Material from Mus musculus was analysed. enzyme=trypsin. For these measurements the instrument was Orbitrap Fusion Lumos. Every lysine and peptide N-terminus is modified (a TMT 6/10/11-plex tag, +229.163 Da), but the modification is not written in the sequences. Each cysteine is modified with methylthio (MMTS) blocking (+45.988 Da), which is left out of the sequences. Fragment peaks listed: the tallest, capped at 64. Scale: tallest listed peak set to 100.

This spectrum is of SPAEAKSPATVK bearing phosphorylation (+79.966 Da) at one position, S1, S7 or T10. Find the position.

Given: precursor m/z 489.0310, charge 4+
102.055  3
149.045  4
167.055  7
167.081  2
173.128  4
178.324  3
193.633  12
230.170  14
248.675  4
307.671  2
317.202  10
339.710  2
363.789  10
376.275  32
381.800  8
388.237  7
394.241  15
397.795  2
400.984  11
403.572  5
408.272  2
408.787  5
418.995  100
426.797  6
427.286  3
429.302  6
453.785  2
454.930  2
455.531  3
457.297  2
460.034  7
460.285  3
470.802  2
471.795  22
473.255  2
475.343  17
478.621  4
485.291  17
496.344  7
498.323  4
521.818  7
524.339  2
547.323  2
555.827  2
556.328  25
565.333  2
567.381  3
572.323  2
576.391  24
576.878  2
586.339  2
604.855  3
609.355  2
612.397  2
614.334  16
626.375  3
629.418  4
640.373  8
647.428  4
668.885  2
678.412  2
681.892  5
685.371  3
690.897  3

Site assignment: S7 (SPAEAKS(ph)PATVK). Supporting ion data: y3 at 576.391 and y4 at 647.428. Fit: S7, not T10. With the modification on S7 there is a fit to b1 at 317.202, b3 at 485.291 and b4 at 614.334; with it on S1 there is not.

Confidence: secure, 99%
Explained peaks: 376.275 -> y1, 475.343 -> y2, 576.391 -> y3, 647.428 -> y4, 317.202 -> b1, 485.291 -> b3, 614.334 -> b4, 685.371 -> b5, 521.818 -> b6++, 629.418 -> y4-H2O, 556.328 -> b7-H3PO4++, 604.855 -> b8-H3PO4++, 640.373 -> b9-H3PO4++, 690.897 -> b10-H3PO4++, 457.297 -> a3, 586.339 -> a4, 102.055 -> immonium E, 230.170 -> whole tag